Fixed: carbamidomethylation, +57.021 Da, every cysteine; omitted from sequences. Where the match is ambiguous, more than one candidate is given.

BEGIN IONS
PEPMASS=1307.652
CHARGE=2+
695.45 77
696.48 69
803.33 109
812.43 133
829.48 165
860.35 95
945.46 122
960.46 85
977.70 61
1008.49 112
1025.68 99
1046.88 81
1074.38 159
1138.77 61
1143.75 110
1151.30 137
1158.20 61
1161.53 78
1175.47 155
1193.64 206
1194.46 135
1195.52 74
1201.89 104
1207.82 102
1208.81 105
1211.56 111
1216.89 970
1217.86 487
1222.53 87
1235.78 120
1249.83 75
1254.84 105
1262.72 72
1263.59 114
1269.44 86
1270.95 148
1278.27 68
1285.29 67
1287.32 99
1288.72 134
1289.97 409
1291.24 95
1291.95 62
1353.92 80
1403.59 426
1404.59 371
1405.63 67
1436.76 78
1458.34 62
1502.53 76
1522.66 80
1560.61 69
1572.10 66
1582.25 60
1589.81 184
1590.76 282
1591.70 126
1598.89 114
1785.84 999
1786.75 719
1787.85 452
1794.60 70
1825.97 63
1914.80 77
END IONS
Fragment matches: 803.33 [y7], 812.43 [b8-NH3], 829.48 [b8], 945.46 [y9], 1008.49 [b10-NH3], 1025.68 [b10], 1074.38 [y10], 1151.30 [y22++], 1175.47 [y11], 1193.64 [b12-H2O], 1194.46 [b12-H2O M+1], 1207.82 [y23++], 1211.56 [b12], 1288.72 [y12], 1403.59 [y13], 1404.59 [y13 M+1], 1502.53 [y14], 1522.66 [b15-H2O], 1589.81 [y15], 1785.84 [y17], 1786.75 [y17 M+1]
Best hit: VTLSGNQEPVSVDITEAAMELGPEK (prob. 99%)
Modified residues: none | Calculated mass: 2613.2844 Da | Explained intensity: 45% | Backbone bonds with an ion: 11 of 24 | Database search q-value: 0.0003 | From protein: Nucleoid-associated protein (KP509_35G009300, A0A8T2QEH2) | Location: 121-145 | Taxon: Ceratopteris richardii | Stretches of unproven order: V1-T2, S4-E8, P9-V10, M19-K25

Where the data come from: The sample derives from Ceratopteris richardii. Sample details: run type: fraction series; material: frond extract; extract: native extract, size exclusion chromatography. Enzyme used for proteolysis: trypsin. MS used: Orbitrap Fusion. Fragment masses are of low resolution, good to about 0.5 m/z.